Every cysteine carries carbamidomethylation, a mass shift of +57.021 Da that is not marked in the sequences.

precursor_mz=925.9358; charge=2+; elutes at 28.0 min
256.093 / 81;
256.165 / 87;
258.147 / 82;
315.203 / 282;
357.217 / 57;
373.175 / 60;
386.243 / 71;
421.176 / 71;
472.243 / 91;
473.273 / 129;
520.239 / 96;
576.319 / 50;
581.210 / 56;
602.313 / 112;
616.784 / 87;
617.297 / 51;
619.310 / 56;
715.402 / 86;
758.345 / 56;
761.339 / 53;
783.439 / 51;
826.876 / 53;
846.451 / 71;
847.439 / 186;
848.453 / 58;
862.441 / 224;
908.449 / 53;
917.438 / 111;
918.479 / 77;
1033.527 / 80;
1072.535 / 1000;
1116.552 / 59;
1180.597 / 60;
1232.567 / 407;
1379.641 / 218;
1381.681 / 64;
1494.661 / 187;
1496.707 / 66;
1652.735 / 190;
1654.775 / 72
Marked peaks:
mz,ion
315.203,y3
386.243,y4
473.273,y5
602.313,y6
715.402,y7
846.451,y8
1072.535,y10
1232.567,y11
616.784,y11++
1379.641,y12
1494.661,y13
1652.735,y15
826.876,y15++
256.165,b3
357.217,b4
472.243,b5
619.310,b6
761.339,b7-H2O
917.438,parent-NH3++
258.147,int VGT
373.175,int VGTD
421.176,int GTDF
Ranked matches:
1. VVGTDFCPEMLESAPAK (99%)
Modifications: only the fixed ones
Chemical formula: C80H127N19O27S2
Calculated monoisotopic mass: 1849.8590 Da
Matched intensity: 71%
Cleavages seen: 12 of 16
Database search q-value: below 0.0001
Protein: Demethylmenaquinone methyltransferase (ubiE, Q1D6K4)
Position in protein: 71-87
Species: Myxococcus xanthus

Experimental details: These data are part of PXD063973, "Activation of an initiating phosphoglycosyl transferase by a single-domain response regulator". Organism: Myxococcus xanthus DK 1622. Recorded for this sample: strain: DK1622 background; material: cells. The peptides result from digestion with trypsin. Acquired on Orbitrap Exploris 480 with HCD.